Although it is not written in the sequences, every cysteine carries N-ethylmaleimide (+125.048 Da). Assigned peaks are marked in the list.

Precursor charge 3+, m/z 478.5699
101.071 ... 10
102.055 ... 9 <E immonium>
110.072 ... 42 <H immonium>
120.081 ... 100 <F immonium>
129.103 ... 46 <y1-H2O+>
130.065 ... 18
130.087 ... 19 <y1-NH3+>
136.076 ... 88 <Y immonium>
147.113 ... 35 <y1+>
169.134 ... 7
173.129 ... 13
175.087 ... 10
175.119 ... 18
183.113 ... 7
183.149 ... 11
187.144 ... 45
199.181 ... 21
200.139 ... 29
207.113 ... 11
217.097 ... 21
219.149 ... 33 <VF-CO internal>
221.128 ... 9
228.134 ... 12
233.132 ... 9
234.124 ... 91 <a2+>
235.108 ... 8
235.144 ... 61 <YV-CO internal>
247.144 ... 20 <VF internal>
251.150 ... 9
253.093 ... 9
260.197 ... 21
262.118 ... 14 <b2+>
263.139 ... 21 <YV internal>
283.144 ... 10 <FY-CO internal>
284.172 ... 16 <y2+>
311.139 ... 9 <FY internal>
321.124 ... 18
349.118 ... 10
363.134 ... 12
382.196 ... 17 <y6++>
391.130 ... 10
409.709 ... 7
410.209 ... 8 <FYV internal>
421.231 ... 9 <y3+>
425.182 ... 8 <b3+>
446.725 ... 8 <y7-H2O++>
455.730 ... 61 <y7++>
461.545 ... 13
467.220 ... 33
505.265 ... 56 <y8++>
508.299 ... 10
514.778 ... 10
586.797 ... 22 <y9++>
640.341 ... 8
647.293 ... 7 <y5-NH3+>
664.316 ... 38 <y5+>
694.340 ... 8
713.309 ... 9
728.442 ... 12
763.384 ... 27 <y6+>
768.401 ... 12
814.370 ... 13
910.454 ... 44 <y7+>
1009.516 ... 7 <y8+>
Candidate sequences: {"NFYVFVNEHHK": "99%"}
Chemical formula: C68H92N18O17; Explained intensity: 66%; Precursor neutral mass: 1432.688 Da; Residues the ladder does not order: N1-F2, N7-E8

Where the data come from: The origin of the sample is Drosophila melanogaster. Recorded for this sample: strain: S2R+; material: cells; genotype: control knockdown (lacZ dsRNA). The protein sample was treated with trypsin for digestion. The instrument was Q Exactive Plus, and the fragmentation method was HCD.